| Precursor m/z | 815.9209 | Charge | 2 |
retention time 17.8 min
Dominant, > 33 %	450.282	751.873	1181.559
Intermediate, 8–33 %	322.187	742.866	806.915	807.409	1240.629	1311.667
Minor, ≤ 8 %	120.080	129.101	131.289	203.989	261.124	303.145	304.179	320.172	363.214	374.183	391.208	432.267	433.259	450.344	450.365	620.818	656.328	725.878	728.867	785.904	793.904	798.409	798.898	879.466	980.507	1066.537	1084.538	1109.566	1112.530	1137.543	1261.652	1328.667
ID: YRAPYTTNVDFRK 0.99
Modifications: none
Chemical formula: C74H111N21O21
Theoretical neutral mass: 1629.8263 Da
Mass error: +0.6 ppm
Matched intensity: 64%
Bond coverage: 7 of 12
Neutral mass: 1629.827 Da
What each peak is: 1181.559: b10 | 450.282: y3 | 807.409: parent-NH3²⁺ | 806.915: parent-H2O²⁺ | 742.866: b12²⁺ | 1240.629: y10 | 1311.667: y11 | 303.145: b2-NH3 | 320.172: b2 | 391.208: b3 | 620.818: y10²⁺ | 1066.537: b9 | 363.214: a3 | 725.878: y12-NH3²⁺ | 374.183: b3-NH3 | 980.507: y8 | 879.466: y7 | 433.259: y3-NH3 | 304.179: internal-FR | 129.101: y1-H2O | 120.080: immonium F | 261.124: internal-PY

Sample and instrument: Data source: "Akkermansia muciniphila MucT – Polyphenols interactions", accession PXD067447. The sample was taken from Akkermansia muciniphila ATCC BAA-835. Experimental condition: strain: MucT (ATCC BAA-835); material: cells; medium: basal medium; treatment: vehicle control; time: 21 h. Proteins were digested with trypsin. Recorded with HCD fragmentation (instrument: Orbitrap Exploris 480).